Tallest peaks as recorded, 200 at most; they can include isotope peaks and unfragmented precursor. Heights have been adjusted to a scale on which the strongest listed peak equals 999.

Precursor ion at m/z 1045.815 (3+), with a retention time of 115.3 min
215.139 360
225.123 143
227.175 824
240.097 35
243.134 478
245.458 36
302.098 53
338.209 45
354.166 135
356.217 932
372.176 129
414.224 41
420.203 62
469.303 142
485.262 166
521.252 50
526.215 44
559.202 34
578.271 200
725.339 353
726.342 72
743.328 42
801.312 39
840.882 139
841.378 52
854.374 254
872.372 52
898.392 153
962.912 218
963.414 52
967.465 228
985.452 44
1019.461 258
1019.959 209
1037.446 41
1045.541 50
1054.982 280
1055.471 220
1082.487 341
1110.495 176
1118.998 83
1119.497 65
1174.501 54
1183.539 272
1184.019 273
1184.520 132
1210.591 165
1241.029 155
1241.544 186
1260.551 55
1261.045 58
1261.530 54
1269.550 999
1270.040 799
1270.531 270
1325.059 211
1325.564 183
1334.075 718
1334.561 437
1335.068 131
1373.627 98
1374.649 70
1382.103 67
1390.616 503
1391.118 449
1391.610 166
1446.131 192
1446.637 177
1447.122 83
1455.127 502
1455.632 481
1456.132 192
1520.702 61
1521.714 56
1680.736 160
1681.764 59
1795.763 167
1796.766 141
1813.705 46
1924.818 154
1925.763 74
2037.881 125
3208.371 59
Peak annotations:
| m/z | ion |
|---|---|
| 420.20 | y4 |
| 521.25 | y5 +T |
| 578.27 | y6 +G |
| 725.34 | y7 +F |
| 854.37 | y8 +E |
| 967.47 | y9 +L |
| 1082.49 | y10 +D |
| 1210.59 | y11 +K |
| 1373.63 | y12 +Y |
| 1520.70 | y13 +F |
| 1680.74 | y14 +C[Carbamidomethyl] |
| 840.88 | y14^2+ |
| 1795.76 | y15 +D |
| 898.39 | y15^2+ |
| 1924.82 | y16 +E |
| 962.91 | y16^2+ |
| 2037.88 | y17 +L |
| 1019.46 | y17^2+ |
| 1054.98 | y18^2+ +A |
| 1119.00 | y19^2+ +Q |
| 1183.54 | y20^2+ +E |
| 1241.03 | y21^2+ +D |
| 1269.55 | y22^2+ +G |
| 1334.08 | y23^2+ +E |
| 1390.62 | y24^2+ +L |
| 1455.13 | y25^2+ +E |
| 227.18 | b2 +LI |
| 356.22 | b3 +E |
| 469.30 | b4 +L |
| 354.17 | y7-H2O^2+ |
| 1110.50 | y19-NH3^2+ |
| 1174.50 | y20-H2O^2+ |
| 1260.55 | y22-H2O^2+ |
| 1325.06 | y23-H2O^2+ |
| 1382.10 | y24-NH3^2+ |
| 1446.13 | y25-H2O^2+ |
| 338.21 | b3-H2O |
| 215.14 | int. IE-CO |
| 225.12 | int. IE-H2O |
| 243.13 | int. IE |
| 302.10 | int. EGD |
| 372.18 | int. ELE |
| 485.26 | int. IELE |
| 726.34 | y7 isotope |
| 841.38 | y14^2+ isotope |
| 963.41 | y16^2+ isotope |
| 1019.96 | y17^2+ isotope |
| 1119.50 | y19^2+ isotope |
| 1261.05 | y22-H2O^2+ isotope |
| 1325.56 | y23-H2O^2+ isotope |
| 1391.12 | y24^2+ isotope |
| 1391.61 | y24^2+ 2nd isotope |
| 1446.64 | y25-H2O^2+ isotope |
| 1455.63 | y25^2+ isotope |
| 1456.13 | y25^2+ 2nd isotope |
| 1521.71 | y13 isotope |
| 1796.77 | y15 isotope |
Proposed sequence: LIELEGDEQALEDC[Carbamidomethyl]FYKDLEFGTGGMR
ID confidence: firm
Molecular formula: C136H207N33O48S2; Calculated monoisotopic mass: 3134.4213 Da; Bonds covered: 22 of 26; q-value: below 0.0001; Observed mass: 3134.423 Da

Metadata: Species listed for the study: Escherichia coli and Bacillus subtilis subsp. subtilis 6051-HGW. Recorded for this sample: strain: ATCC 6051; material: cells; medium: Bacillus minimal medium with glucose; treatment: glucose-2-13C labeling; dose: 0% 13C2 glucose (natural abundance). Protein cleavage by trypsin. Recorded with HCD fragmentation (instrument: Q Exactive Plus).